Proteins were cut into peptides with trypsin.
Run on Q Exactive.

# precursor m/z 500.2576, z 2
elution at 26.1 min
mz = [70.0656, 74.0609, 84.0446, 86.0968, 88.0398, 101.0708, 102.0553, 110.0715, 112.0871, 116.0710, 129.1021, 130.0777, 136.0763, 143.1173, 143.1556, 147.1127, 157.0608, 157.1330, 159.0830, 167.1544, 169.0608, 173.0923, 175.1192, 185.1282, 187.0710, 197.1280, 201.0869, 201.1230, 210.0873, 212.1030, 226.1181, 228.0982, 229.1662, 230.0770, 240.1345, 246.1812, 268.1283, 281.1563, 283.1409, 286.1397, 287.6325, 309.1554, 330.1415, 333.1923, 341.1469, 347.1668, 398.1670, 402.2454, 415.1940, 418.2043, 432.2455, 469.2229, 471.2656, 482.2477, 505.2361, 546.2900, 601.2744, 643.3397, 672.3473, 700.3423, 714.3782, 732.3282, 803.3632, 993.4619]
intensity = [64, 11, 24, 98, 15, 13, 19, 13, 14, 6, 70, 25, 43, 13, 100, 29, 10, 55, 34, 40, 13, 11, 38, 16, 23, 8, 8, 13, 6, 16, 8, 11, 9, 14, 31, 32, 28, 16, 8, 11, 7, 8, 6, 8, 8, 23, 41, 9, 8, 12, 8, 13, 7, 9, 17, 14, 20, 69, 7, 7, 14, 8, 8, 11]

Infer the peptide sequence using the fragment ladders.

Precursor record: m/z 500.2576 | charge 2+ | neutral mass 998.501 Da.

y series from the C-terminal end, starting value H2O + H+ (19.018):
y1 147.1127: +128.0949 = K
y2 246.1812: +99.0685 = V
y(n) 432.2455: +186.0643 = a gap that fits W, or A + D, or E + G (order open)
y(n) 546.2900: +114.0445 = N
y(n) 643.3397: +97.0497 = P
y(n) 714.3782: +71.0385 = A
From the final y ion to the whole peptide (MH+): 285.13 = a gap that fits E + R, or V + W (order open)

With a proton (1.007) as the starting point, the b ladder from the N-terminus reads:
b(n) 187.0710: +186.0637 = a gap that fits W, or A + D, or E + G (order open)
b(n) 286.1397: +99.0687 = V

Putting the steps together: <186.0637>VAPN<186.0643>VK. This is not a full sequence.

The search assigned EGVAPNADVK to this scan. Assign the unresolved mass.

186.0637: EG, 186.064 by calculation
186.0643: AD, 186.064 by calculation
Whole peptide: calculated 998.503 Da, measured 998.501.

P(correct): 0.99
Peak labels:
immonium P 70.0656
immonium E-H2O 84.0446
immonium D 88.0398
a1+ 102.0553
y1-H2O+ 129.1021
y1+ 147.1127
b2-H2O+ 169.0608
b2+ 187.0710
y2+ 246.1812
b3-H2O+ 268.1283
APN internal 283.1409
b3+ 286.1397
PNAD internal 398.1670
y4+ 432.2455
y5+ 546.2900
y6+ 643.3397
y7+ 714.3782